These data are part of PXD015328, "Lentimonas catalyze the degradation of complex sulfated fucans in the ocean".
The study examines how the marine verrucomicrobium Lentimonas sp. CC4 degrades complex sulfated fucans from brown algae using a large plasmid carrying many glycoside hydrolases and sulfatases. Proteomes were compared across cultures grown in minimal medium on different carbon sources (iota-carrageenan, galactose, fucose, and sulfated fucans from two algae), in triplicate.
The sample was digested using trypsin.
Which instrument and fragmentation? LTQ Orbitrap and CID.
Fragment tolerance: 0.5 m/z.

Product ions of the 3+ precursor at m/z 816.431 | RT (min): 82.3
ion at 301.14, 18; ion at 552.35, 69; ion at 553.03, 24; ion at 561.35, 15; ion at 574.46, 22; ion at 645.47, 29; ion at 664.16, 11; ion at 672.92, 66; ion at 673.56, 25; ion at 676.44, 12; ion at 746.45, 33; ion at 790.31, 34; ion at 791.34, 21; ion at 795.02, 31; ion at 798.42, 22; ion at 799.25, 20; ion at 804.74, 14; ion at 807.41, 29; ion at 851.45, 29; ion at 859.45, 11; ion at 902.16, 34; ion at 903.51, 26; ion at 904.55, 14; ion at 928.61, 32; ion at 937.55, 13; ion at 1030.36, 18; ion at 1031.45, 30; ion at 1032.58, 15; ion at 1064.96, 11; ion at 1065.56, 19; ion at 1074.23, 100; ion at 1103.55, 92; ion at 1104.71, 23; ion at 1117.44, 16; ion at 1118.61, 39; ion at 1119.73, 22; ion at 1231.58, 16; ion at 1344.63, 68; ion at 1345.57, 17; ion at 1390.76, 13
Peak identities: y3 +GPK 301.14, y6 +DAS 574.46, y7 +A 645.47, y8 +T 746.45, y9 +I 859.45, y11 +PF 1103.55, y11++ 552.35, b11 1117.44, b12 +N 1231.58, b13 +L 1344.63, b13++ 672.92, b15++ +PF 795.02, b16++ +I 851.45, b17++ +T 902.16, b18++ +A 937.55, b21++ +DAS 1074.23, b13-H2O++ 664.16, b18-H2O++ 928.61, y11 13C 1104.71, b13 13C 1345.57
Best match: IALSSTQSTDINLPFITADASGPK (highly likely, 90%)
Calculated mass: 2446.2591 Da | Bonds covered: 8 of 23 | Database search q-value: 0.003 | Stretches of unproven order: I1-I11, P14-F15, D19-S21, G22-K24